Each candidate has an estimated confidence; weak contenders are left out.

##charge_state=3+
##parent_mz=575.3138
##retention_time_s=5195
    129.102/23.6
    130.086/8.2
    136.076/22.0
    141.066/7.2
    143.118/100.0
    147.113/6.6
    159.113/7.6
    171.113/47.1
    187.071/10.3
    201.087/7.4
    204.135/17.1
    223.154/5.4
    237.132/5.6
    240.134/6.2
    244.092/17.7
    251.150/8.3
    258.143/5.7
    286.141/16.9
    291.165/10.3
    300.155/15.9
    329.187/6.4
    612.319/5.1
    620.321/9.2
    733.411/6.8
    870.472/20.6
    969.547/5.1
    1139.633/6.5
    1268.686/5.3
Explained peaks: y1 +K = 147.113, y2 +G = 204.135, y3 +S = 291.165, y6 +SEL = 620.321, y7 +I = 733.411, y8 +H = 870.472, y9 +V = 969.547, y11 +GL = 1139.633, y12 +E = 1268.686, b2 +VA = 171.113, b3 +D = 286.141, y1-H2O = 129.102, y1-NH3 = 130.086, a2 = 143.118, a3 = 258.143, int(AD) = 187.071, int(HI-CO) = 223.154, int(ADG) = 244.092, int(HI) = 251.150, int(GIE) = 300.155
Proposed sequence: VADGIEGLVHISELSGK, 99%
PTMs: none
Elemental formula: C75H126N20O26
Calculated monoisotopic mass: 1722.9152 Da
Backbone bonds with an ion: 11 of 16
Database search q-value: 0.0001
Precursor neutral mass: 1722.920 Da
Residues the ladder does not order: V1-A2, G4-I5, G7-L8, S12-L14

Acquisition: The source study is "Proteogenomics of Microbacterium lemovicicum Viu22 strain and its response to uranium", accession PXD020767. This one is from Microbacterium sp. LEw-1055. Experimental condition: strain: Viu22. Proteolysis: trypsin. Note that the instrument was Q Exactive HF.